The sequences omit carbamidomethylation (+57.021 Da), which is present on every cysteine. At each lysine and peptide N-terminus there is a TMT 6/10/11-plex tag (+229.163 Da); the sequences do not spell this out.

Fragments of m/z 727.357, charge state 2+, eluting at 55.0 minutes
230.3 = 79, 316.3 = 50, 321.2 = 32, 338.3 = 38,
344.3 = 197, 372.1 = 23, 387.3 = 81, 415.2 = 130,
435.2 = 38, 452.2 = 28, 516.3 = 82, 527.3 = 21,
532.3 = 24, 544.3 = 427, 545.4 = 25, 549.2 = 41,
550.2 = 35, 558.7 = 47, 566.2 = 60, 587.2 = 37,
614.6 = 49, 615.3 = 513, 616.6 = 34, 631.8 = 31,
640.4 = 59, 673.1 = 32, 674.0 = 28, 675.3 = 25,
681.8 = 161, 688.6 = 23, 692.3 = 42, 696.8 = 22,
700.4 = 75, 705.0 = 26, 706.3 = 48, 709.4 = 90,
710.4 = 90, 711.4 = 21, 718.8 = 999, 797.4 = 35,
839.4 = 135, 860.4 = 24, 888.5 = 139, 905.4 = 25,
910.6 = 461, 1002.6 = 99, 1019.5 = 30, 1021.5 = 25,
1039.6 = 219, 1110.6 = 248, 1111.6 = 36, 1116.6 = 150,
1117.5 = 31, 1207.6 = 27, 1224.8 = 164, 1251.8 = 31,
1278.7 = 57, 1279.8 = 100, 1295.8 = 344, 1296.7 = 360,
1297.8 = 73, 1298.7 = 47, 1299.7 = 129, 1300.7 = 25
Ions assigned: a1 at 316.3, y2-17 at 321.2, y2 at 338.3, b1 at 344.3, a2 at 387.3, b2 at 415.2, y3-17 at 435.2, y3 at 452.2, a3 at 516.3, b3-17 at 527.3, b3 at 544.3, b3 iso1 at 545.4, y4 at 566.2, b4 at 615.3, a5 at 700.4, y5-17 at 709.4, b5-18 at 710.4, precursor-18^2+ at 718.8, y6 at 839.4, b6 at 888.5, y7 at 910.6, b7 at 1002.6, y8-18 at 1021.5, y8 at 1039.6, y9 at 1110.6, y9 iso1 at 1111.6, b8 at 1116.6, b8 iso1 at 1117.5, b9 at 1279.8
ID: NAEALCNNYR
Chance of being right: 0.99
Close rivals: none
Chemical formula: C57[13C]4H97N18[15N]O20S; Theoretical neutral mass: 1452.6983 Da; Intensity explained: 67%; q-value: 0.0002; Source protein: Uncharacterized protein (PAPYR_4804, A0ABQ8UJ80); Location: 48-57; Organism: Paratrimastix pyriformis; Measured neutral mass: 1452.699 Da; Order not fixed by the main ion series: L5-C6

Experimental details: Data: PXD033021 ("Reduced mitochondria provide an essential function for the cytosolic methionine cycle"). The sample analysed here came from Paratrimastix pyriformis. The sample: material: cells; tmt channels: differential centrifugation subcellular fractions (LOPIT). The proteins had been digested by trypsin. Note that the data were acquired on Orbitrap Fusion with CID fragmentation. Low-resolution MS/MS; allow 0.5 m/z on fragment masses.